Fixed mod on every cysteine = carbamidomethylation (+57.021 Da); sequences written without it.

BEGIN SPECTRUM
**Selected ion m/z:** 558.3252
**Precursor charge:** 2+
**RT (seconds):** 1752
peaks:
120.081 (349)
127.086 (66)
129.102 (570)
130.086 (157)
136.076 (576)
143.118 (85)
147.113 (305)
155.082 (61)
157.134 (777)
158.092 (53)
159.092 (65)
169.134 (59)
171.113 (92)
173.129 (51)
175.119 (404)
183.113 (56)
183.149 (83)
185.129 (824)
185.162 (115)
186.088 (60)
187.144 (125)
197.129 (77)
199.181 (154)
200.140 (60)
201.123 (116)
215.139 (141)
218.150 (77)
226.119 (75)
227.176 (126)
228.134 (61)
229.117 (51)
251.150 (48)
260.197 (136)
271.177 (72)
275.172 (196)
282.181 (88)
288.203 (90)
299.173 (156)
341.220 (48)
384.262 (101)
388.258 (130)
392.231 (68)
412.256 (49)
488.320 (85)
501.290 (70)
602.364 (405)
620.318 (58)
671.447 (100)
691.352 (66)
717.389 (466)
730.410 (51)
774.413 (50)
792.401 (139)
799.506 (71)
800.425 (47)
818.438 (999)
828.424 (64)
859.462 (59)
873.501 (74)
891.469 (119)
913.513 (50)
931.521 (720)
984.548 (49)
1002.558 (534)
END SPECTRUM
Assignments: 175.119: y1 +R, 288.203: y2 +I, 488.320: y4 +SL, 602.364: y5 +N, 717.389: y6 +D, 818.438: y7 +T, 931.521: y8 +L, 1002.558: y9 +A, 185.129: b2 +IA, 158.092: y1-NH3, 271.177: y2-NH3, 384.262: y3-NH3, 800.425: y7-H2O, 913.513: y8-H2O, 984.548: y9-H2O, 157.134: a2, 173.129: int(SL-CO), 183.113: int(SL-H2O), 187.144: int(LT-CO), 197.129: int(LT-H2O), 199.181: int(LI-CO), 201.123: int(SL), 215.139: int(LT), 227.176: int(LI)
Suggested sequence: IALTDNSLIR [very strong, 99%]
PTMs: none; Share of listed intensity explained: 58%; Bonds covered: 8 of 9; Source protein: Large ribosomal subunit protein uL30 (RPL7, Q5ZJ56); Residues: 165-174; Measured neutral mass: 1114.636 Da

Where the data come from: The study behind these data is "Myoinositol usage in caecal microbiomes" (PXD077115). The sample under study is from Gallus gallus. Culture cell pellets washed in PBS, lysed in SDS buffer, SDS-PAGE with in-gel trypsin digestion, C18 stage-tip cleanup; label-free LC-MS/MS on Orbitrap; protein-SIP analysis with Sipros4. Recorded for this sample: material: enrichment culture cell pellet from caecal digesta; treatment: 13C-labelled myo-inositol, 1 mM; dose: 1 mM; time: 8 hour incubation; medium: anaerobic minimal medium, 39 °C. enzyme=trypsin. Instrument: Q Exactive HF (fragmentation by HCD).